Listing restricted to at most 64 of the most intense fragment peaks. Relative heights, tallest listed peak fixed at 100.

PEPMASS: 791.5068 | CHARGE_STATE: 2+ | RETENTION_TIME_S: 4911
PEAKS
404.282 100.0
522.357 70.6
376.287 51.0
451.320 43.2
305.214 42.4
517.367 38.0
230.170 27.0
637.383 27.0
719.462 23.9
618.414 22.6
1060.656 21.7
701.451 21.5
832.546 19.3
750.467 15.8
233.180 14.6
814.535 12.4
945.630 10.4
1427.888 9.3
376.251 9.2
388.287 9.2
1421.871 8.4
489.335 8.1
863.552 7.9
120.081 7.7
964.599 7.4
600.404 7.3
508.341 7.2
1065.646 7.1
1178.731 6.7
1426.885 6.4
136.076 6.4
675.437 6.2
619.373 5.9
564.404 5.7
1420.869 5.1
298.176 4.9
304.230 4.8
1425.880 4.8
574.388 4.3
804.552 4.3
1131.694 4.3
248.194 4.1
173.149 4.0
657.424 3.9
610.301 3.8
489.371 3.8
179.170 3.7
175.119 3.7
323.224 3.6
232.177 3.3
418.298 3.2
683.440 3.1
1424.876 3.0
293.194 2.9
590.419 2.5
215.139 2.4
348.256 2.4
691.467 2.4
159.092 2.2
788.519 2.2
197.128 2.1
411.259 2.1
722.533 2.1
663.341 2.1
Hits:
  [TMTpro]-VLTTLLDAK[TMTpro] (0.99)
Modified residues: a TMTpro tag on the N-terminus and a TMTpro tag on K9
Precursor mass error: -0.5 ppm
Bond coverage: 8 of 8
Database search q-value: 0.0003
Protein match: Protein phosphatase 1F (Ppm1f, Q9WVR7)
Protein positions: 111-119
Species: Rattus norvegicus
Neutral mass: 1580.999 Da
Ions assigned: 451.320 is y1 +K[TMTpro] | 522.357 is y2 +A | 637.383 is y3 +D | 750.467 is y4 +L | 863.552 is y5 +L | 964.599 is y6 +T | 1065.646 is y7 +T | 1178.731 is y8 +L | 404.282 is b1 +[TMTpro]-V | 517.367 is b2 +L | 618.414 is b3 +T | 719.462 is b4 +T | 832.546 is b5 +L | 945.630 is b6 +L | 1060.656 is b7 +D | 1131.694 is b8 +A | 619.373 is y3-H2O | 600.404 is b3-H2O | 701.451 is b4-H2O | 814.535 is b5-H2O | 376.287 is a1 | 489.371 is a2 | 590.419 is a3 | 691.467 is a4 | 804.552 is a5 | 197.128 is internal LT-H2O | 215.139 is internal LT | 305.214 is whole tag

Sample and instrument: In terms of species, the sample is from Rattus norvegicus. Experimental condition: material: whole brain. Enzyme: trypsin. The peptide ions were fragmented by HCD; the mass spectrometer was Orbitrap Fusion.